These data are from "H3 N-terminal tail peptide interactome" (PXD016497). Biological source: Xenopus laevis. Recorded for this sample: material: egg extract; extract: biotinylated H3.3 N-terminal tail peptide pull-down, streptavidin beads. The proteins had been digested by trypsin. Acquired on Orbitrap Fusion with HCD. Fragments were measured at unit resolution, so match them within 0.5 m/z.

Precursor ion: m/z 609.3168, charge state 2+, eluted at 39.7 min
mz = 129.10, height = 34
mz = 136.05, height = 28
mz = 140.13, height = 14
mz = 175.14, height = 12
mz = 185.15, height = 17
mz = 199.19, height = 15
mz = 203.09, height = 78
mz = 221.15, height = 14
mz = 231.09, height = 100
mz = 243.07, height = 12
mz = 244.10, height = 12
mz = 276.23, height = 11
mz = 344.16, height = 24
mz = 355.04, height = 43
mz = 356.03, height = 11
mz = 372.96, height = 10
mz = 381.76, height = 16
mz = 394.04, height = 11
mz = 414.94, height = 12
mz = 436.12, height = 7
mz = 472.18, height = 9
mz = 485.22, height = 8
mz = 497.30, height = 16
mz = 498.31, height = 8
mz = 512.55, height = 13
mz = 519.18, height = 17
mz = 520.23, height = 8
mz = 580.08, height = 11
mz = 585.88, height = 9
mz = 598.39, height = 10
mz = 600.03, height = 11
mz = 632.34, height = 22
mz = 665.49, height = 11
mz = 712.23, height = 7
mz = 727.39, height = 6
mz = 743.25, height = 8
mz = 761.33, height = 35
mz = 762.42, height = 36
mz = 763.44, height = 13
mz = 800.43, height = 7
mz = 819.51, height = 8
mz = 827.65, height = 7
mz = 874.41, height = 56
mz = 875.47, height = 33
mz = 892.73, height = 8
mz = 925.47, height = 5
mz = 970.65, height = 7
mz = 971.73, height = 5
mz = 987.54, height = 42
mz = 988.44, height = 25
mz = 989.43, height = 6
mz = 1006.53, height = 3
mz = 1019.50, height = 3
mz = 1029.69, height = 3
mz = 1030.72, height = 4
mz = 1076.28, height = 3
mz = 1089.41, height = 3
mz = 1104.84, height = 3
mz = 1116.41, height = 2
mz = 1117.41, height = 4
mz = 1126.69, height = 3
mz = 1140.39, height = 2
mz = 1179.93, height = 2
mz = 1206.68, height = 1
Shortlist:
1. TELLEINEEK (0.99)
Mods: none
Residues the ladder does not order: N7-E8, E9-K10
Peak identities: 129.10 [y1-H2O+], 203.09 [a2+], 231.09 [b2+], 276.23 [y2+], 344.16 [b3+], 485.22 [y8-H2O++], 519.18 [y4+], 632.34 [y5+], 743.25 [y6-H2O+], 761.33 [y6+], 874.41 [y7+], 875.47 [y7+ isotope], 925.47 [b8-NH3+], 987.54 [y8+], 988.44 [y8+ isotope], 1116.41 [y9+]